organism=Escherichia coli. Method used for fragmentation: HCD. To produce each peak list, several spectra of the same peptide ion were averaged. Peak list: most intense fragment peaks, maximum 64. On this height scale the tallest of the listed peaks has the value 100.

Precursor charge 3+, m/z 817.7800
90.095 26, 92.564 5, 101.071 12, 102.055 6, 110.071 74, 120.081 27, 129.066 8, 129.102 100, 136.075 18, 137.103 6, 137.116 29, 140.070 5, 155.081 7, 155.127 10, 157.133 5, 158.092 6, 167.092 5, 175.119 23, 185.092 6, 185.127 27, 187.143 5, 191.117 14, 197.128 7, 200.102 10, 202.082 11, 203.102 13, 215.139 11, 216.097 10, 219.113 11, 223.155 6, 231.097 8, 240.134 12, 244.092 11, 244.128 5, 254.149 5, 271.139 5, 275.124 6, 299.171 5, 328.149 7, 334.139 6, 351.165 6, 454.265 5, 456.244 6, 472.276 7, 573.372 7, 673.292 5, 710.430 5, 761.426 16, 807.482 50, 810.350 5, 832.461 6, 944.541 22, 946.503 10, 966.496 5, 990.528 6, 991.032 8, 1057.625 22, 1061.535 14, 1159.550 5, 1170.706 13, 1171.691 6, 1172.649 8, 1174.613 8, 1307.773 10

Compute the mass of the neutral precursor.
In daltons, 2450.318, from (m/z − 1.00728) × 3.

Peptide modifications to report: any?
None.

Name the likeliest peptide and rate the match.
TEKLSGVYEHHILHPHALLTR
ID confidence: 0.99

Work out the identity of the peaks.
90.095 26 [none], 92.564 5 [none], 101.071 12 [none], 102.055 6 [imm. E], 110.071 74 [imm. H], 120.081 27 [none], 129.066 8 [none], 129.102 100 [none], 136.075 18 [imm. Y], 137.103 6 [none], 137.116 29 [none], 140.070 5 [none], 155.081 7 [none], 155.127 10 [none], 157.133 5 [none], 158.092 6 [y1-NH3], 167.092 5 [none], 175.119 23 [y1], 185.092 6 [none], 185.127 27 [none], 187.143 5 [none], 191.117 14 [none], 197.128 7 [none], 200.102 10 [none], 202.082 11 [none], 203.102 13 [a2], 215.139 11 [none], 216.097 10 [none], 219.113 11 [none], 223.155 6 [none], 231.097 8 [b2], 240.134 12 [none], 244.092 11 [none], 244.128 5 [int SGV], 254.149 5 [none], 271.139 5 [none], 275.124 6 [none], 299.171 5 [none], 328.149 7 [none], 334.139 6 [none], 351.165 6 [none], 454.265 5 [b4-H2O], 456.244 6 [none], 472.276 7 [b4], 573.372 7 [y5], 673.292 5 [none], 710.430 5 [y6], 761.426 16 [none], 807.482 50 [y7], 810.350 5 [none], 832.461 6 [none], 944.541 22 [y8], 946.503 10 [none], 966.496 5 [b17-H2O++], 990.528 6 [y17++], 991.032 8 [y17++ iso1], 1057.625 22 [y9], 1061.535 14 [none], 1159.550 5 [none], 1170.706 13 [y10], 1171.691 6 [y10 iso1], 1172.649 8 [none], 1174.613 8 [none], 1307.773 10 [y11]

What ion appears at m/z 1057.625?
Assignment for m/z 1057.625: y9, i.e. the last 9 residues (LHPHALLTR), charge 1+.

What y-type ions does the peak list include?
y1, y5, y6, y7, y8, y9, y10, y11 and y17.

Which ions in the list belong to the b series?
b2 and b4.